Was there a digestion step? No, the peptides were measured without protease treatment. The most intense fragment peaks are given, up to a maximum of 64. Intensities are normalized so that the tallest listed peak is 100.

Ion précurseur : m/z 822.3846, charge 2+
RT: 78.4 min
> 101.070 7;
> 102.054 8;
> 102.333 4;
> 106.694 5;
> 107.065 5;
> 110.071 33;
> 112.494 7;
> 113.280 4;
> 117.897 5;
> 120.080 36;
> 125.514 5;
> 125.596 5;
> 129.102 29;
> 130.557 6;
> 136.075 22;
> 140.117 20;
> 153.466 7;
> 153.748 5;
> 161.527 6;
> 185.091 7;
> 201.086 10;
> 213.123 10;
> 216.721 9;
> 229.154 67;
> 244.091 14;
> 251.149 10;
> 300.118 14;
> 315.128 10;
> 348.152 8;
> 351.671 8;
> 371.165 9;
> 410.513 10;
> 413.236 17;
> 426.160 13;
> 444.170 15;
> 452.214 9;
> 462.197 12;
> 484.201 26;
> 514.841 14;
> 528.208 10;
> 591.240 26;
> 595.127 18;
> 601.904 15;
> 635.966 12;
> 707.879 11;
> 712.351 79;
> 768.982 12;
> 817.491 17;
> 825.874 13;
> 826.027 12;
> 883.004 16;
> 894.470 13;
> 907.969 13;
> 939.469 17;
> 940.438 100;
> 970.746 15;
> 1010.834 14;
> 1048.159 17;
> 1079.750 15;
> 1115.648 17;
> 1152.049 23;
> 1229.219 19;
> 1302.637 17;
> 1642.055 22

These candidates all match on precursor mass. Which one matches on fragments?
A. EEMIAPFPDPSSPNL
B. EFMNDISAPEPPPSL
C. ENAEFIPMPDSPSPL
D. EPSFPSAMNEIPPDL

C
Count of matched b and y ions: 0 for A, 2 for B, 8 for C and 0 for D.

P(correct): 0.99
Annotation: 940.44 [y9]; 712.35 [y7]; 229.15 [y2]; 120.08 [immonium F]; 591.24 [b5]; 484.20 [int. PDSPS]; 413.24 [y4]; 444.17 [b4]; 300.12 [int. PDS]; 244.09 [b2]; 426.16 [b4-H2O]; 462.20 [int. NAEF]; 528.21 [int. PMPDS]; 315.13 [b3]; 348.15 [int. AEF]; 102.05 [a1]